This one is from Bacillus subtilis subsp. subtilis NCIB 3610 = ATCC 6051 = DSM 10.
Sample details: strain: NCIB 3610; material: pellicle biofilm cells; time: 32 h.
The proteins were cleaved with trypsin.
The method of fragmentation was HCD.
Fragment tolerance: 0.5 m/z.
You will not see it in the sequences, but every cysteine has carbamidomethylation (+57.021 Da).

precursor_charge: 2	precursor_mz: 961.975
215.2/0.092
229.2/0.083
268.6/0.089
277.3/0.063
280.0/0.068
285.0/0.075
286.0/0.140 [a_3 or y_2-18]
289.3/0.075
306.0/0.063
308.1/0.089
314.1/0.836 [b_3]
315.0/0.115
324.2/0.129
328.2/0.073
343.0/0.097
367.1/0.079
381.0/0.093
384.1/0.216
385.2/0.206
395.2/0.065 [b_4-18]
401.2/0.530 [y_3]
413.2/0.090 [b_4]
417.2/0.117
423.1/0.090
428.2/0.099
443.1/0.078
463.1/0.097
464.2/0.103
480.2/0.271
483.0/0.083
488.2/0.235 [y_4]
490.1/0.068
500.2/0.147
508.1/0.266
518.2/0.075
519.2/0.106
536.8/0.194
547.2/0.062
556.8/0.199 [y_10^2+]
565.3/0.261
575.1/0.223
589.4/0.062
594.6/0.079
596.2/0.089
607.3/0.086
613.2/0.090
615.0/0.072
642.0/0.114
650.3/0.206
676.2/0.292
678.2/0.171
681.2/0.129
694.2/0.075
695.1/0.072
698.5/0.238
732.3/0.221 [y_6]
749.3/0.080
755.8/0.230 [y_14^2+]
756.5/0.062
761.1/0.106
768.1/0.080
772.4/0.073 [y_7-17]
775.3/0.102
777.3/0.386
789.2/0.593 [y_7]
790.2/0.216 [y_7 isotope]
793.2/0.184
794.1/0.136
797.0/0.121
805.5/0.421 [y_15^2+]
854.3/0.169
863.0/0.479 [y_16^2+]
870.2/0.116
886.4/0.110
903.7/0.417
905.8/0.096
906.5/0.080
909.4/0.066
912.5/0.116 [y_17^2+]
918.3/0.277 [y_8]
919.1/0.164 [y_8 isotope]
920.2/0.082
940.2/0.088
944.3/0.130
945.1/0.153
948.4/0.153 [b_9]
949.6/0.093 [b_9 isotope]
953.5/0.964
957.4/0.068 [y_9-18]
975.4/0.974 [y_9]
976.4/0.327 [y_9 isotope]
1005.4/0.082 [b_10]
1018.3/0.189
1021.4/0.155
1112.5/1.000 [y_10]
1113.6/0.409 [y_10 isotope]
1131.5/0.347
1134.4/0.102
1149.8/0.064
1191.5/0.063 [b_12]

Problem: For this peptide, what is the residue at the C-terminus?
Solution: Arginine, written R.

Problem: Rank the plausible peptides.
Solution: VVDVNNGLHGEGPFSPER, 99%

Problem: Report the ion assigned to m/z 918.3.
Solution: Peak at m/z 918.3, assigned y_8: the last 8 residues (EGPFSPER), charge 1+.

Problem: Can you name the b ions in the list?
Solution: b3, b4, b9, b10 and b12.

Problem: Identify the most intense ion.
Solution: The m/z 1112.5 peak is y_10, meaning the last 10 residues (HGEGPFSPER), charge 1+.